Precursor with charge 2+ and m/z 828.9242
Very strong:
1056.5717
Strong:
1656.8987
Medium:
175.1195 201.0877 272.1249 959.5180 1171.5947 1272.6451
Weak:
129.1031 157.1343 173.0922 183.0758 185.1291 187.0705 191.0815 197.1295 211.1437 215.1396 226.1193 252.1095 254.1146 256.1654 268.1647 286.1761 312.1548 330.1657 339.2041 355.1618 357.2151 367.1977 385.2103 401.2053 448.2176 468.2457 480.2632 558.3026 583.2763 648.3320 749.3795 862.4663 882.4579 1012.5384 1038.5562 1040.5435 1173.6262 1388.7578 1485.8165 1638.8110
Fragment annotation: 157.1343 = int. AL-CO; 173.0922 = a2; 175.1195 = y1; 183.0758 = b2-H2O; 185.1291 = int. AL; 197.1295 = int. LT-H2O; 201.0877 = b2; 211.1437 = int. PL; 215.1396 = int. LT; 254.1146 = b3-H2O; 256.1654 = int. AAL; 268.1647 = int. ALT-H2O; 272.1249 = b3; 286.1761 = int. ALT; 312.1548 = int. LTD-H2O; 330.1657 = int. LTD; 357.2151 = a4; 367.1977 = b4-H2O; 385.2103 = b4; 401.2053 = int. ALTD; 448.2176 = y4; 468.2457 = b5-H2O; 480.2632 = y9 2+; 583.2763 = b6-H2O; 648.3320 = y6; 749.3795 = y7; 862.4663 = y8; 959.5180 = y9; 1038.5562 = y10-H2O; 1056.5717 = y10; 1171.5947 = y11; 1272.6451 = y12
Suggested sequence: EAALTDPPLTTVASDR (confidence 0.99)
Chemical formula: C70H117N19O27 | Theoretical neutral mass: 1655.8366 Da | Intensity explained: 78% | Bond coverage: 11 of 15 | Taxon: Streptomyces rimosus | Observed mass: 1655.834 Da

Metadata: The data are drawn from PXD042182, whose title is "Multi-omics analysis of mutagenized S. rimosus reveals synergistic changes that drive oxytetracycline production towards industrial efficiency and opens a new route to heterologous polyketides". Taxon: Streptomyces rimosus subsp. rimosus. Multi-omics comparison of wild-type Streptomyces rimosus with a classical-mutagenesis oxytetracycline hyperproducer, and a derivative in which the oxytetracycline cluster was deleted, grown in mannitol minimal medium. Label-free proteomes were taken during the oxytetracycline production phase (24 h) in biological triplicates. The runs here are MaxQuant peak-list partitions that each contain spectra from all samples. The proteins underwent trypsin digestion. For these measurements the instrument was Q Exactive HF. Processing: isotope clusters collapsed and converted to charge 1; other peaks left as measured.